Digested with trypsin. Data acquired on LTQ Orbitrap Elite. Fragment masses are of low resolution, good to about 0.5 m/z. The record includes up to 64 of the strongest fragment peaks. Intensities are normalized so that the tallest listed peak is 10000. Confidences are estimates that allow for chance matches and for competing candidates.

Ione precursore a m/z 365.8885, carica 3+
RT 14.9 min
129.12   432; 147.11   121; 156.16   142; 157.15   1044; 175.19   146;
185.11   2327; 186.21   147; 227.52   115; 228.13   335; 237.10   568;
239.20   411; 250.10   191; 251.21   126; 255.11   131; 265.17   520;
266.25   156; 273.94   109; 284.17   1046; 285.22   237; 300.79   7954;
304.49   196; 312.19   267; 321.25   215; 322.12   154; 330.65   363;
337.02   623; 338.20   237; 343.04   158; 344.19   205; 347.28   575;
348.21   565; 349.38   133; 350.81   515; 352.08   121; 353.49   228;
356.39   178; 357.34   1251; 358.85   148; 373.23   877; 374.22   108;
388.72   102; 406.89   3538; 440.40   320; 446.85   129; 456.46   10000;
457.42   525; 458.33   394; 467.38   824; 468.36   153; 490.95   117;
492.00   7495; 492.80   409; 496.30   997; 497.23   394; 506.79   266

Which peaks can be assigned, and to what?
157.15 [a2 or y1-H2O] | 185.11 [b2] | 284.17 [b3] | 300.79 [y5 2+] | 373.23 [y3] | 374.22 [y3 13C] | 406.89 [y7 2+] | 456.46 [y8 2+] | 492.00 [y9 2+] | 496.30 [b5] | 497.23 [b5 13C]

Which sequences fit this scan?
{"IAVPDVKPTR": "almost certain, 99%"}

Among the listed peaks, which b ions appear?
b2, b3 and b5.